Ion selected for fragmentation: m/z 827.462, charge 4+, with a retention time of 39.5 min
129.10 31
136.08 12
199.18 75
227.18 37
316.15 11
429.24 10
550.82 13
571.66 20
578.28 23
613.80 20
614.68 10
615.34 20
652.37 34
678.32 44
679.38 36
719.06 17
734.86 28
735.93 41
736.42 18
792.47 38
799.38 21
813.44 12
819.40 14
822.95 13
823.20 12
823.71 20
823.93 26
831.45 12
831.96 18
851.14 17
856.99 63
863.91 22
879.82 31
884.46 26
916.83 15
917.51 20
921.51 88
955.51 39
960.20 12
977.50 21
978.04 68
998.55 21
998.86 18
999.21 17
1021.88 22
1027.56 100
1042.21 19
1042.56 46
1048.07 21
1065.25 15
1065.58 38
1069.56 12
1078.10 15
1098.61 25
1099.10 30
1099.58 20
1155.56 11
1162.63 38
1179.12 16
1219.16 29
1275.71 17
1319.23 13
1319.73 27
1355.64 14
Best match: ILSDLQSLLQTGKPLLERGNEQIGGRIEQT (fairly high)
Calculated mass: 3305.7943 Da
Intensity explained: 36%
Neutral mass: 3305.819 Da
Order taken from the database: L5-Q6, G12-K13, P14-T30
Peaks accounted for: a2 at 199.18, b2 at 227.18, int. LSD at 316.15, b4 at 429.24, b6-H2O at 652.37, p-H2O(4+) at 822.95, p-NH3(4+) at 823.20, y24(3+) at 879.82, y17(2+) at 955.51, y26(3+) at 960.20, y27(3+) at 998.55, y28(3+) at 1027.56, y19(2+) at 1048.07, y29(3+) at 1065.25, y29(3+) isotope at 1065.58, y20(2+) at 1098.61, y21(2+) at 1162.63, y22(2+) at 1219.16, y23(2+) at 1275.71, y24(2+) at 1319.23, y24(2+) isotope at 1319.73

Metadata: The material is from Desulfofundulus sp. TPOSR. Sample details: strain: TPOSR (DSM 110707); genome: GCF_011393055.1; material: cells; treatment: lactate (20 mM) as electron donor; time: mid-exponential phase. The peptides come from proteins digested with trypsin. Acquisition: HCD on Orbitrap Exploris 480.